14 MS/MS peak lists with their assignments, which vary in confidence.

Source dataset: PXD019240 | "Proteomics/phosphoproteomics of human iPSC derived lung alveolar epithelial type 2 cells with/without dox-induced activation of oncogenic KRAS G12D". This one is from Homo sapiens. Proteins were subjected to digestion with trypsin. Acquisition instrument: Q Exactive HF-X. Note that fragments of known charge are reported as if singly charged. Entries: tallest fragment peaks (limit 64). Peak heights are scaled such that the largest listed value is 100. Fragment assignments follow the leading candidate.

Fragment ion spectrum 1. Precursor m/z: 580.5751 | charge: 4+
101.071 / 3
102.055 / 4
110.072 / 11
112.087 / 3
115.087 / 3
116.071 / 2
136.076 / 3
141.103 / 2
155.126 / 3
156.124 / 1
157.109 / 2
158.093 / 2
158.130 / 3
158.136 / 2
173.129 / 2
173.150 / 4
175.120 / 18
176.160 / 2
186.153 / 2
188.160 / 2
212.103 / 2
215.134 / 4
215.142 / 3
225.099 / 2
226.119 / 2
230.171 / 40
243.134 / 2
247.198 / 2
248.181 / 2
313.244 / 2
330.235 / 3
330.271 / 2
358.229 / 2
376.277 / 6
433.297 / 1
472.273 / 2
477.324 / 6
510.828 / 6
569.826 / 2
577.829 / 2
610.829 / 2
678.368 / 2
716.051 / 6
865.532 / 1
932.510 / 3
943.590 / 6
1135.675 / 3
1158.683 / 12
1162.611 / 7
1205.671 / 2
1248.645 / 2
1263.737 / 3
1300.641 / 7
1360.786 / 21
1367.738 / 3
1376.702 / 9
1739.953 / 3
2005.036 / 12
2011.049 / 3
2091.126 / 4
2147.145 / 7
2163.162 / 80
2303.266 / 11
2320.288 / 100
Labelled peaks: y1 at 175.120 | y6 at 943.590 | y8 at 1158.683 | b1 at 358.229 | b2 at 472.273 | b7 at 1248.645 | b8 at 1376.702 | y1-H2O at 157.109 | y1-NH3 at 158.093 | a1 at 330.235 | immonium Q at 101.071 | immonium R-NH3 at 112.087 | whole tag at 230.171
Candidate sequences:
#1 [TMT6plex]-QNC[Carbamidomethyl]K[TMT6plex]GDSQPNK[TMT6plex]SIR, 90%
Monoisotopic mass: 2318.2733 Da | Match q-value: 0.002 | Protein match: Bromodomain and WD repeat-containing protein 1 (BRWD1, Q9NSI6)

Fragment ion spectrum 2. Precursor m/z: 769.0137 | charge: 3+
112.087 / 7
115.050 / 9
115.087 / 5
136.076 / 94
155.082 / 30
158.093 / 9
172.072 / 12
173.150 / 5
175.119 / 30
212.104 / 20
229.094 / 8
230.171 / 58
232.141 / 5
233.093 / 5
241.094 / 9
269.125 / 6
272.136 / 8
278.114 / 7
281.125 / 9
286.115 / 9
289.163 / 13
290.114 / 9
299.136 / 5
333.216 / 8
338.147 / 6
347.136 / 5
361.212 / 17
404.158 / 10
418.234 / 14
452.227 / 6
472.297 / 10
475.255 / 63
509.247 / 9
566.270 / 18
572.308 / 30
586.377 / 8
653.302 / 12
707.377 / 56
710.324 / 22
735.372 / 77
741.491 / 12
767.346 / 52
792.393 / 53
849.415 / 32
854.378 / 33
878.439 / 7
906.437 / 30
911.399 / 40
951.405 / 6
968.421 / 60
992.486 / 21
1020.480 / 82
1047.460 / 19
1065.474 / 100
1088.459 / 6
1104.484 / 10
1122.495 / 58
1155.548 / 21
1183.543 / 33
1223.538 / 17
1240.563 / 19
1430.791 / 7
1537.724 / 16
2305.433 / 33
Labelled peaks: nothing assigned
Candidate sequences: unknown

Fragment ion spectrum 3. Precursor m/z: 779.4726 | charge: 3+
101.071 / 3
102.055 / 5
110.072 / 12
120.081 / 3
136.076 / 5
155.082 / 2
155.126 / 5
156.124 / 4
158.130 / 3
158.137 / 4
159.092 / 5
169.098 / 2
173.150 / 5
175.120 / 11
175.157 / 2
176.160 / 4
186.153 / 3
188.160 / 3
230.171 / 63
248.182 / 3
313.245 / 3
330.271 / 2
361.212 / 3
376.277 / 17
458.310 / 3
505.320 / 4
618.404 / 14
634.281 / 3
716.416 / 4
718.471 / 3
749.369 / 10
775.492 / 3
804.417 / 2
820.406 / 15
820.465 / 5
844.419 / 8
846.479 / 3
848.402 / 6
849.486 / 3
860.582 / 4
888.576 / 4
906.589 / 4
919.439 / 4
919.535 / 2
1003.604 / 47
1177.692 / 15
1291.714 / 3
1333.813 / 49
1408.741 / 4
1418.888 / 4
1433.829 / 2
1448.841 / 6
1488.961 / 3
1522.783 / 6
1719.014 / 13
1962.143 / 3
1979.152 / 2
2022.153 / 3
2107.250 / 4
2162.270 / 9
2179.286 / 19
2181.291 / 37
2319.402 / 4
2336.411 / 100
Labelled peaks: nothing assigned
Candidate sequences: unassigned

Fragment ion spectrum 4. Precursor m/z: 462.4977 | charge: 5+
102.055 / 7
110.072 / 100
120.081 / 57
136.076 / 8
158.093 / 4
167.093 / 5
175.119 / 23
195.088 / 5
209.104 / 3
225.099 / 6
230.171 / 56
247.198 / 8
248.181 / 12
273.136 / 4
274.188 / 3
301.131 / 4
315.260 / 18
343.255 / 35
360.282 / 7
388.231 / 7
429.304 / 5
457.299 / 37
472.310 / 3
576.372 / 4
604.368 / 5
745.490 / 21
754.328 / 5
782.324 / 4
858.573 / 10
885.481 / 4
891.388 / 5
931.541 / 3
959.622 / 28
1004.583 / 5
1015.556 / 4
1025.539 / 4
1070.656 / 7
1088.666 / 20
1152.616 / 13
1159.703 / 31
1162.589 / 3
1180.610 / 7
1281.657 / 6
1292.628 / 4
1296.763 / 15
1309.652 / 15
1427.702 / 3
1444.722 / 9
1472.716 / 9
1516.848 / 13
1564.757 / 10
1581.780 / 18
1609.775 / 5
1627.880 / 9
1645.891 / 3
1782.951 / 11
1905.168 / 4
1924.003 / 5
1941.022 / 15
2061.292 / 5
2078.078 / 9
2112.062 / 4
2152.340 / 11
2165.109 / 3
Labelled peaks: nothing assigned
Candidate sequences: no peptide assigned

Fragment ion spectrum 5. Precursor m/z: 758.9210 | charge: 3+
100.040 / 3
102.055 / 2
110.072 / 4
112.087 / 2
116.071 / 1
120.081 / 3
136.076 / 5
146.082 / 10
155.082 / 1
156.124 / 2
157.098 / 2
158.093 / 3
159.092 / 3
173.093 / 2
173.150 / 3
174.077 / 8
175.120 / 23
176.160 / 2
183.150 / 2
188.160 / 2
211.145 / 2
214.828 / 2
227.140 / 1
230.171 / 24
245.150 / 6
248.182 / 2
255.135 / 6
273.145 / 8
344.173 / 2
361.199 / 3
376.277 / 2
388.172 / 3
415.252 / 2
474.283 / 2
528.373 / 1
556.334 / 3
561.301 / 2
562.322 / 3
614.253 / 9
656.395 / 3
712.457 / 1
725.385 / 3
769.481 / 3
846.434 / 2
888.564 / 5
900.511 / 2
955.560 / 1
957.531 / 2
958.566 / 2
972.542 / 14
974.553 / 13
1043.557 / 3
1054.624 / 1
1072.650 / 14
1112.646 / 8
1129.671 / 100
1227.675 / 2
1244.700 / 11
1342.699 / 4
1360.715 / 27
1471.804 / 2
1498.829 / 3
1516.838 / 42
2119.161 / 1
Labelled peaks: nothing assigned
Candidate sequences: none found

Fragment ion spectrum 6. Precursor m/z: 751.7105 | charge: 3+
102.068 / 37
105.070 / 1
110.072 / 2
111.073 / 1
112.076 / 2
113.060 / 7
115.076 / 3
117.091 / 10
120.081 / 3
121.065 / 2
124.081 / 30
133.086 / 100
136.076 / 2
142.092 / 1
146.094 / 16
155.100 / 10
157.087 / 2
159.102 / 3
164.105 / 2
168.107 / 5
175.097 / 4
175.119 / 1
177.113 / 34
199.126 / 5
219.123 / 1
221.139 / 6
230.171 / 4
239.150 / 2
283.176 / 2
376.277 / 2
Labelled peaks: nothing assigned
Candidate sequences: no reliable match

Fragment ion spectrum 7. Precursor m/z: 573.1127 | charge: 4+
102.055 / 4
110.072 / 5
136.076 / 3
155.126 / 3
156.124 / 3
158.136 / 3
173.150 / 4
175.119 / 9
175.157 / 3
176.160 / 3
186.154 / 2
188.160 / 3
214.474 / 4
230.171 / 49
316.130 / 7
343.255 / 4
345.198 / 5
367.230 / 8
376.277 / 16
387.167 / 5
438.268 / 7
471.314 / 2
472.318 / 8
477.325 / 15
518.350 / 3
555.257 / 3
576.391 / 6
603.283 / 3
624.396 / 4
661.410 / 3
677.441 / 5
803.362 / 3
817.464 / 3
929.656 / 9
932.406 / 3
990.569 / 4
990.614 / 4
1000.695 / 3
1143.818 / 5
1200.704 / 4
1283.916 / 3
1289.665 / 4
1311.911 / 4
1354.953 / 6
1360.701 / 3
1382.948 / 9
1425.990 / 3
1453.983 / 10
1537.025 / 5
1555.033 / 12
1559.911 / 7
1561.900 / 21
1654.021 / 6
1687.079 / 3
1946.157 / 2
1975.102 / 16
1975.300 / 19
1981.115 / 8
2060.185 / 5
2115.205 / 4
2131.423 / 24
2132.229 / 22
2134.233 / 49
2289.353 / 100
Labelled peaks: nothing assigned
Candidate sequences: unassigned

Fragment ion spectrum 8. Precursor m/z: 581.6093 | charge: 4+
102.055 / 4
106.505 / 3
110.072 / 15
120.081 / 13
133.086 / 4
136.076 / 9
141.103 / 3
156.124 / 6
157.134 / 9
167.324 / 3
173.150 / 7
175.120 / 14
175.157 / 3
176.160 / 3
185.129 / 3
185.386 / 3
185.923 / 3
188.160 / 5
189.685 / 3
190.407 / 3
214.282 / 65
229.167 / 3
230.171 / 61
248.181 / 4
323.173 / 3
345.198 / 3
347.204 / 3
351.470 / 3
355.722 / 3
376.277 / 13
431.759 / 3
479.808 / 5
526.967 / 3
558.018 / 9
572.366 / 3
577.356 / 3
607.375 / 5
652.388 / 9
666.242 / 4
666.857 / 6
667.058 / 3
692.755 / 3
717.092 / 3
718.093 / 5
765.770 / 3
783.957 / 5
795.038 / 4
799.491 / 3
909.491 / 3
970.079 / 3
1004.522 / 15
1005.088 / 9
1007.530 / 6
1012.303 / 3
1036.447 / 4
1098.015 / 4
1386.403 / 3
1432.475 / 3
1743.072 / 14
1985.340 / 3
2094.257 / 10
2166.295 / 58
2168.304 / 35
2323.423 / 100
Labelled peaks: y1 at 376.277 | y3 at 652.388 | y5 at 909.491 | y9 2+ at 783.957 | b5 2+ at 479.808 | b9 3+ at 558.018 | parent-NH3 4+ at 577.356 | parent at 2323.423 | immonium E at 102.055 | immonium F at 120.081 | whole tag at 230.171
Candidate sequences:
#1 [TMT6plex]-VK[TMT6plex]ANSVK[TMT6plex]QEFEK[TMT6plex], 70%

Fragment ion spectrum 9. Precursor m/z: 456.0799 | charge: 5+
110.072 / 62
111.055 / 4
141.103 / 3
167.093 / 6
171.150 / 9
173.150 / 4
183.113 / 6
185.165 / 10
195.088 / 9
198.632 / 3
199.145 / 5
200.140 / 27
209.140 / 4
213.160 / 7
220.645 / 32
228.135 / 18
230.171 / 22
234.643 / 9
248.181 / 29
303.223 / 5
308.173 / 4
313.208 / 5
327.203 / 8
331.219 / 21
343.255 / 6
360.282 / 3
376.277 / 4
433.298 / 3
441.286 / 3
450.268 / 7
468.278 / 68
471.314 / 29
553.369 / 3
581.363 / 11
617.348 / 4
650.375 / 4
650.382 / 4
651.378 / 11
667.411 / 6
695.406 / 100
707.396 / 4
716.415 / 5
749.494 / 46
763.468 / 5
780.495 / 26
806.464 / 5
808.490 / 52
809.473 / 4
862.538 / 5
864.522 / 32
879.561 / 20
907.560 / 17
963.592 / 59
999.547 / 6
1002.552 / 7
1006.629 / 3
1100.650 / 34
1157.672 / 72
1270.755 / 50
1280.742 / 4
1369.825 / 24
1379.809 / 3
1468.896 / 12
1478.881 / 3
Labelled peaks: nothing assigned
Candidate sequences: not identified

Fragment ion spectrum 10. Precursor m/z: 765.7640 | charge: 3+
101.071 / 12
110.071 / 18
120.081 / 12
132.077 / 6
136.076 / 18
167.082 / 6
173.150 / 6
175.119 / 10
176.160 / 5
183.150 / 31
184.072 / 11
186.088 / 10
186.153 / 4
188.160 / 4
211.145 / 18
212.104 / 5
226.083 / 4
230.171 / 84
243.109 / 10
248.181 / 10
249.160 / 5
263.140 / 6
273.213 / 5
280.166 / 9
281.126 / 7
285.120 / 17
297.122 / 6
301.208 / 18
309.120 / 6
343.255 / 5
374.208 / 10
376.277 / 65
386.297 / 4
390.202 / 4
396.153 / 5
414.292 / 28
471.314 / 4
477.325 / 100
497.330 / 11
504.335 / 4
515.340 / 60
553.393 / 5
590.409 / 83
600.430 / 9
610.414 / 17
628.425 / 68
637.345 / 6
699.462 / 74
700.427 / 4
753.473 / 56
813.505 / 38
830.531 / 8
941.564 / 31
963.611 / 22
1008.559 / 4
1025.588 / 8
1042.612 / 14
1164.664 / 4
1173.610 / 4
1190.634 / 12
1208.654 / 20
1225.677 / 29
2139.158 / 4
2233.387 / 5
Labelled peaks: nothing assigned
Candidate sequences: no peptide assigned

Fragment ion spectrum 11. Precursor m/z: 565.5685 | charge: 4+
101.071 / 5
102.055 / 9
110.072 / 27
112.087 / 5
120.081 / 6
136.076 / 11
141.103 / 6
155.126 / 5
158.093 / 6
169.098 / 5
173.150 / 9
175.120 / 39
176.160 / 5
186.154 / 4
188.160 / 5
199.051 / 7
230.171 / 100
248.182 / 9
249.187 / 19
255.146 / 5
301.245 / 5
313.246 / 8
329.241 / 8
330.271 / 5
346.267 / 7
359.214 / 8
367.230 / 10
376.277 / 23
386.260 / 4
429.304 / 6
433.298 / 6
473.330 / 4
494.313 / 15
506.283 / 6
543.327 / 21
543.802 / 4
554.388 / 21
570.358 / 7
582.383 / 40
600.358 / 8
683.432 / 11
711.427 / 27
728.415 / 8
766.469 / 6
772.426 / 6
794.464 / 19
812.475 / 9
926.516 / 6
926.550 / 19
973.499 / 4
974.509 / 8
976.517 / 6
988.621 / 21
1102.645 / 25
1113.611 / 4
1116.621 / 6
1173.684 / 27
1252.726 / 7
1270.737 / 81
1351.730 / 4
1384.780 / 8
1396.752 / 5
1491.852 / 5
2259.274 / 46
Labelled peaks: nothing assigned
Candidate sequences: no reliable match

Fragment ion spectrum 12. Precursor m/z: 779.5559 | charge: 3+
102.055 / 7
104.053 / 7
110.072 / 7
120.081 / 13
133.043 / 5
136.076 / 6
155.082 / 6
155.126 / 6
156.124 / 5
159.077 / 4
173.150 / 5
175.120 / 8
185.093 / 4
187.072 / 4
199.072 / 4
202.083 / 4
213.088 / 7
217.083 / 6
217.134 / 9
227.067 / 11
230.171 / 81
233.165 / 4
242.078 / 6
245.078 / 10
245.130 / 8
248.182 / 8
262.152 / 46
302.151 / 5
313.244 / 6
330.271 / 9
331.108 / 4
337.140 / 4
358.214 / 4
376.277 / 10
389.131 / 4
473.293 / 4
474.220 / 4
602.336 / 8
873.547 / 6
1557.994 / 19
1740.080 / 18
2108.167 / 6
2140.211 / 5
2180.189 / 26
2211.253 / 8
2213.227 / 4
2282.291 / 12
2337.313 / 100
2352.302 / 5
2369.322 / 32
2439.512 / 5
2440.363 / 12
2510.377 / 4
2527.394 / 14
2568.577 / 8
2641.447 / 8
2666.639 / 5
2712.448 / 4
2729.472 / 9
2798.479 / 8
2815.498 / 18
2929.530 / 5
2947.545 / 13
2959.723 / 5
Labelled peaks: nothing assigned
Candidate sequences: unidentified

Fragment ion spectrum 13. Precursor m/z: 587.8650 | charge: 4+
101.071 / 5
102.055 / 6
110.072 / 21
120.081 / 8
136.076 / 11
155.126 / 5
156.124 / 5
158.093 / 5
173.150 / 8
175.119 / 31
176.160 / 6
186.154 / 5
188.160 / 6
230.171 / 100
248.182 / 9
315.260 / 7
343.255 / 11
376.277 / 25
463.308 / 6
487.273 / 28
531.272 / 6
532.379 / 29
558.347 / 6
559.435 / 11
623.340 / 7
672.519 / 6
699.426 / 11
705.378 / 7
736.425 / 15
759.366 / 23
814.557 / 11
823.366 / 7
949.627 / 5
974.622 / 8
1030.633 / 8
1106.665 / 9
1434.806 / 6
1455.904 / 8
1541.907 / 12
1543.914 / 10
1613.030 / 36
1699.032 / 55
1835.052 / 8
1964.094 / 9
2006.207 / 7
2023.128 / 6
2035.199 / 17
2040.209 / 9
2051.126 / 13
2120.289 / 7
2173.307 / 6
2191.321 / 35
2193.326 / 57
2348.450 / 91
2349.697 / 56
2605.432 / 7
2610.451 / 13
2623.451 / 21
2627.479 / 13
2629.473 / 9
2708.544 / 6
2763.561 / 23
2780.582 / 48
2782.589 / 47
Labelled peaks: nothing assigned
Candidate sequences: unidentified

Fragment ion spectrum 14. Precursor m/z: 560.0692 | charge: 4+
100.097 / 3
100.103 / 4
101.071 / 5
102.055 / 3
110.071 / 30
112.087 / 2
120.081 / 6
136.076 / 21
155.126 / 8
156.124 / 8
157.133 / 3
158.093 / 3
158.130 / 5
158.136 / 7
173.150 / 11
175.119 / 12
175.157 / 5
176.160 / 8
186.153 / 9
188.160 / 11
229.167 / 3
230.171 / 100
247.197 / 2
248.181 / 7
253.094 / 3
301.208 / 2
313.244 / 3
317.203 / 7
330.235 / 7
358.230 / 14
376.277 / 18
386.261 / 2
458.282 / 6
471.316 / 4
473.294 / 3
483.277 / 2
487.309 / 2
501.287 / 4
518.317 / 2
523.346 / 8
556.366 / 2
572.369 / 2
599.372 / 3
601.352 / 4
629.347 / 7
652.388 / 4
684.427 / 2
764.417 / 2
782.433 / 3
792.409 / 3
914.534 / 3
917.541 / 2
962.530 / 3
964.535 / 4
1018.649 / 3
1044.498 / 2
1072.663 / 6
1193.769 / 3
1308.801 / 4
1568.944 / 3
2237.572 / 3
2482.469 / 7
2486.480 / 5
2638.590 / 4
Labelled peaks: y1 at 376.277 | y6 at 1193.769 | y7 at 1308.801 | b1 at 317.203 | b3 at 501.287 | b4 at 629.347 | b5 at 792.409 | b7 at 1044.498 | b3-H2O at 483.277 | a2 at 386.261 | a3 at 473.294 | a4 at 601.352 | a5 at 764.417 | immonium Q at 101.071 | immonium E at 102.055 | immonium H at 110.071 | immonium F at 120.081 | immonium Y at 136.076 | whole tag at 230.171
Candidate sequences:
#1 [TMT6plex]-SPSQYHDFAEK[TMT6plex]LK[TMT6plex], 95%
Monoisotopic mass: 2236.2461 Da | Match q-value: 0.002 | Protein match: Transcription factor 20 (TCF20, Q9UGU0)